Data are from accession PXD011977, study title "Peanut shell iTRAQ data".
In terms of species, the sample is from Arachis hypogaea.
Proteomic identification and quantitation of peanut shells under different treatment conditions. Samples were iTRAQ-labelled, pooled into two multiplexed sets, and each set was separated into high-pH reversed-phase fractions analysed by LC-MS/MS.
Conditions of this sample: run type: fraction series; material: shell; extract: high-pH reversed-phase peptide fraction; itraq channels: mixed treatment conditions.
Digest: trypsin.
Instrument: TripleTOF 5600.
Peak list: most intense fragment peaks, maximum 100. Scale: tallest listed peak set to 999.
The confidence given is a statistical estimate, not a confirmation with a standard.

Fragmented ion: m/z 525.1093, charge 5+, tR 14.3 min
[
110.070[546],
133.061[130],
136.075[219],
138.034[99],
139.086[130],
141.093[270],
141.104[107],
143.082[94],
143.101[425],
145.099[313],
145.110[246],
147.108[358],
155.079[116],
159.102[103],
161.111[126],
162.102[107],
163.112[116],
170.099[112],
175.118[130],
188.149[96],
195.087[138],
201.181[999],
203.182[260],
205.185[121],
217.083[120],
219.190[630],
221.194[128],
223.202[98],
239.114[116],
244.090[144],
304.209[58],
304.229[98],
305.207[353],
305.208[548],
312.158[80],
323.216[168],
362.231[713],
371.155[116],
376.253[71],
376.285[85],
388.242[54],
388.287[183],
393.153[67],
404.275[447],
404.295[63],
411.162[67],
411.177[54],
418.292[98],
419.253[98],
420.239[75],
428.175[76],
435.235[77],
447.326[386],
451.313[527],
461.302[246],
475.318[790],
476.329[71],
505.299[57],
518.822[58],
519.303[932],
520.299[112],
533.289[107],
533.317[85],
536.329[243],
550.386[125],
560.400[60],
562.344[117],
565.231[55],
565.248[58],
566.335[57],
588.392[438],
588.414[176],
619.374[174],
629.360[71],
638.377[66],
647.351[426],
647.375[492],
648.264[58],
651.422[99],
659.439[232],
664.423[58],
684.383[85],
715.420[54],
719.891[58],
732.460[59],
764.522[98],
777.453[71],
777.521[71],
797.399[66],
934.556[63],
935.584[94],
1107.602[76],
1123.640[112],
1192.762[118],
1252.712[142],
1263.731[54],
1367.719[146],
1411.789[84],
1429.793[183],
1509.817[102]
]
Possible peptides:
1. (itraq8)-VDQLK(itraq8)PGTN(deam)GHTLTVK(itraq8)	0.90
Modifications: an iTRAQ 8-plex tag on the N-terminus, an iTRAQ 8-plex tag on K5, deamidation on N9 and an iTRAQ 8-plex tag on K16
Calculated monoisotopic mass: 2620.5316 Da
Matched intensity: 24%
Neutral mass: 2620.510 Da
Marked peaks: imm. H at 110.07, internal PGTN(deam) at 371.16, a1 at 376.29, b1 at 404.28, internal TN(deam)GH at 411.16, internal PGTN(deam)G at 428.18, y1 at 451.31, b2 at 519.30, y2 at 550.39, internal PGTN(deam)GH at 565.23, a3 at 619.37, b3-H2O at 629.36, y9++ at 638.38, b3 at 647.38, y3 at 651.42, y4 at 764.52, b5 at 1192.76, y11-H2O at 1411.79, y11 at 1429.79